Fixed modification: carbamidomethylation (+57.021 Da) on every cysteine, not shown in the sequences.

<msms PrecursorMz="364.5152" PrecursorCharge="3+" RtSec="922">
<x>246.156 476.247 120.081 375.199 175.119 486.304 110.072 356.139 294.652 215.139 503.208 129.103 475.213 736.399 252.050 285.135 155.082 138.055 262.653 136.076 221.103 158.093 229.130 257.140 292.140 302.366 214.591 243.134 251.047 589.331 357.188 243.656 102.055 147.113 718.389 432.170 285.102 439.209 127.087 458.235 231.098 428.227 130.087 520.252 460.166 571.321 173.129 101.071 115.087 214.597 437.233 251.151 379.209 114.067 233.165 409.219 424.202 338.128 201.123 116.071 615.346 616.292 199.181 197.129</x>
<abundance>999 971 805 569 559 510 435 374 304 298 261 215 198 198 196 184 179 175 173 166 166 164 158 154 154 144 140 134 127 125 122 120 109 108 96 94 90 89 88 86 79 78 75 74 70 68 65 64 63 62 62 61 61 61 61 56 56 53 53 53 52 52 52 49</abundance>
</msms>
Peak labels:
m/z 175.119: y1 +R
m/z 246.156: y2 +A
m/z 375.199: y3 +E
m/z 476.247: y4 +T
m/z 589.331: y5 +L
m/z 736.399: y6 +F
m/z 437.233: y7(2+) +H
m/z 356.139: b3 +AM(+15.99)H
m/z 503.208: b4 +F
m/z 616.292: b5 +L
m/z 158.093: y1-NH3
m/z 229.130: y2-NH3
m/z 357.188: y3-H2O
m/z 458.235: y4-H2O
m/z 571.321: y5-H2O
m/z 718.389: y6-H2O
m/z 428.227: y7-H2O(2+)
m/z 155.082: b2-CH4SO
m/z 292.140: b3-CH4SO
m/z 338.128: b3-H2O
m/z 439.209: b4-CH4SO
m/z 475.213: a4
m/z 197.129: int LT-H2O
m/z 215.139: int LT
m/z 231.098: int TE
m/z 257.140: int HF-CO
m/z 285.102: int M(+15.99)H
m/z 285.135: int HF
m/z 432.170: int M(+15.99)HF
m/z 102.055: immonium E
m/z 110.072: immonium H
m/z 120.081: immonium F
Top candidate: AM(+15.99)HFLTEAR
Est. probability: 99%
PTMs: oxidation on M2
Explained intensity: 68%
Bonds covered: 7 of 8
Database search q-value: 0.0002
Observed mass: 1090.524 Da
Order not fixed by the main ion series: A1-M2

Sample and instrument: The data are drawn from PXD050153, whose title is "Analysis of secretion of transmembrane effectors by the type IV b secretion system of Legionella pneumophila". Sample from Legionella pneumophila. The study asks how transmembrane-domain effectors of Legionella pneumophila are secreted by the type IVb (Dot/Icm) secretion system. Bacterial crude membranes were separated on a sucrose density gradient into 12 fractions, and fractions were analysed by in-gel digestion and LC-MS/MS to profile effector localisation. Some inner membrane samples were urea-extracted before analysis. For digestion, trypsin was used. Acquisition details: instrument Q Exactive, fragmentation HCD.